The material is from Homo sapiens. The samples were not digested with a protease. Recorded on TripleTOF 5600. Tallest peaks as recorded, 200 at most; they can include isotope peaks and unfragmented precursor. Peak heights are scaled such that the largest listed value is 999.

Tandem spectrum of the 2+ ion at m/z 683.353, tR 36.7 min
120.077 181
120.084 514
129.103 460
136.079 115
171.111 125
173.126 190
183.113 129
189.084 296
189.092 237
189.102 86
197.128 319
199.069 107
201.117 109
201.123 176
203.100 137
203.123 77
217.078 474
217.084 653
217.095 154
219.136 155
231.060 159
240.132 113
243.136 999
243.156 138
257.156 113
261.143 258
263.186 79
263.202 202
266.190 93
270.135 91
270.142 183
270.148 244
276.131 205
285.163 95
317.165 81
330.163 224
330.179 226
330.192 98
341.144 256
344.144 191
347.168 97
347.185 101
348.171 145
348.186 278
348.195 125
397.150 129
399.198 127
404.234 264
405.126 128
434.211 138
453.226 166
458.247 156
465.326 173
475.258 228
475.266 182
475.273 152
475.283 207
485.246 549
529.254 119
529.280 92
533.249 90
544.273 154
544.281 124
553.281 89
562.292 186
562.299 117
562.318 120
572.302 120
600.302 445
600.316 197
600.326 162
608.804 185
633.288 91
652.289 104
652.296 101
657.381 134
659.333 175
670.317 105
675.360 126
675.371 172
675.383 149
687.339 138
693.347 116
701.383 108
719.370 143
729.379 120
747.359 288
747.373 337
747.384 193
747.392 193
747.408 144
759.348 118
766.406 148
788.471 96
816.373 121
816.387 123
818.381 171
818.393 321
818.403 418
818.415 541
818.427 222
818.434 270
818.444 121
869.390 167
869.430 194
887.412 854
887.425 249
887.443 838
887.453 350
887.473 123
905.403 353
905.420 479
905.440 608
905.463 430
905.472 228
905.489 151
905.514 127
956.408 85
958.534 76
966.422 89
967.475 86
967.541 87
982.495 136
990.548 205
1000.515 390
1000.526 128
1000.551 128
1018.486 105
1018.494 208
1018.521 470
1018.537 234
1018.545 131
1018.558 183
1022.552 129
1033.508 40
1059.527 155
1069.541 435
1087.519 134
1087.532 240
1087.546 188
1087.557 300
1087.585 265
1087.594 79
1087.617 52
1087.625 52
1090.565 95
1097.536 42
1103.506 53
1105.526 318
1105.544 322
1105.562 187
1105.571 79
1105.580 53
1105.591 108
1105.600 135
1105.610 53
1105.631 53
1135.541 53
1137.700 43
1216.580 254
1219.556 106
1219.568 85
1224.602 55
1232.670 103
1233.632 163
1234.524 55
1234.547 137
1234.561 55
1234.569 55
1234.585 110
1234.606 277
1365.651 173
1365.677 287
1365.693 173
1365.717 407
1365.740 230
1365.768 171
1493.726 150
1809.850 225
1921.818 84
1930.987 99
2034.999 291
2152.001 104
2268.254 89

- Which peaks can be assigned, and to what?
  243.136 y_2-18
905.440 b_9
1018.521 b_10
600.302 b_6
818.403 b_8
1000.515 b_10-18
747.373 b_7
1105.544 b_11
1234.606 b_12
404.234 internal KGAF
261.143 y_2
1216.580 b_12-18
887.425 b_9-18
330.163 y_3-18
276.131 internal GAF
344.144 b_3
1087.546 b_11-18
608.804 b_12-18(2+)
1365.693 precursor
453.226 b_9(2+)
1233.632 y_12-17
231.060 b_2
544.273 b_11-18(2+)
766.406 y_7
348.171 y_3
719.370 a_7
1022.552 y_10
572.302 a_6
729.379 b_7-18
529.254 b_5
257.156 internal KGA
1232.670 y_12-18
347.168 internal GAFA
553.281 b_11(2+)

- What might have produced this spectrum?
  DDLKGAFASLSEL - 0.99

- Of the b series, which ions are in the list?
  b2, b3, b5, b6, b7, b8, b9, b10, b11 and b12.

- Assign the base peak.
  m/z 243.136: y_2-18, the last 2 residues (EL), charge 1+ after loss of water.

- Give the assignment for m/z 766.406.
  That peak, m/z 766.406, is y_7: the last 7 residues (FASLSEL), charge 1+.

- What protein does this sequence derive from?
  Hemoglobin fetal subunit beta (P02081, Bos taurus), residues 78 to 90.